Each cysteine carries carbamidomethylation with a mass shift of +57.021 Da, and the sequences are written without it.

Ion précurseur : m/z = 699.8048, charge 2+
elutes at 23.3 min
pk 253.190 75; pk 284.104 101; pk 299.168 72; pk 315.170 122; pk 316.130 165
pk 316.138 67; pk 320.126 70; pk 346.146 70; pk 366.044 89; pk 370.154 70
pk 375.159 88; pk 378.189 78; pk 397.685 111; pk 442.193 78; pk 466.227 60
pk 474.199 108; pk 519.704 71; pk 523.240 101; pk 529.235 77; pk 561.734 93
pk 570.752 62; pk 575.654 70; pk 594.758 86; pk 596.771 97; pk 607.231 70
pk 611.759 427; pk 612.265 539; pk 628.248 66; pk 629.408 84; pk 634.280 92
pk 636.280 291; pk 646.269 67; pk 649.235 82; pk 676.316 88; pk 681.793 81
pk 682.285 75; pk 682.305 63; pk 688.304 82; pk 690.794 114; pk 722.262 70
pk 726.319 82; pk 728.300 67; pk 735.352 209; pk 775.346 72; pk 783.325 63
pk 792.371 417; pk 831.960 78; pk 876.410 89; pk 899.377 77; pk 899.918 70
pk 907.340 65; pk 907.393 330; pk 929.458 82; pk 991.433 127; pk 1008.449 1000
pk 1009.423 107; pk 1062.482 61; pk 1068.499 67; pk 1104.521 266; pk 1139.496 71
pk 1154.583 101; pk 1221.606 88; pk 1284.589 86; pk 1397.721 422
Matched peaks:
- 636.280: y5
- 735.352: y6 +V
- 792.371: y7 +G
- 907.393: y8 +D
- 1008.449: y9 +T
- 1139.496: y10 +M
- 607.231: b6
- 775.346: y7-NH3
- 991.433: y9-NH3
- 561.734: y10-NH3++
- 611.759: y11-H2O++
- 612.265: y11-NH3++
- 474.199: b5-H2O
- 690.794: prec-H2O++
- 320.126: int STM
Rank 1: ASTMTDGVNEMSR [99%]
Modifications: none
Mass error: +2.5 ppm
Neutral mass: 1397.595 Da
Stretches of unproven order: A1-T3, N9-R13

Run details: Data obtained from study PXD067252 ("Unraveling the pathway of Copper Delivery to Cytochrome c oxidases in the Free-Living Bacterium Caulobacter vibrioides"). Material from Caulobacter vibrioides NA1000 was analysed. Conditions of this sample: strain: NA1000; material: whole cells. The proteins had been digested by trypsin. Tandem mass spectra were obtained on timsTOF Pro.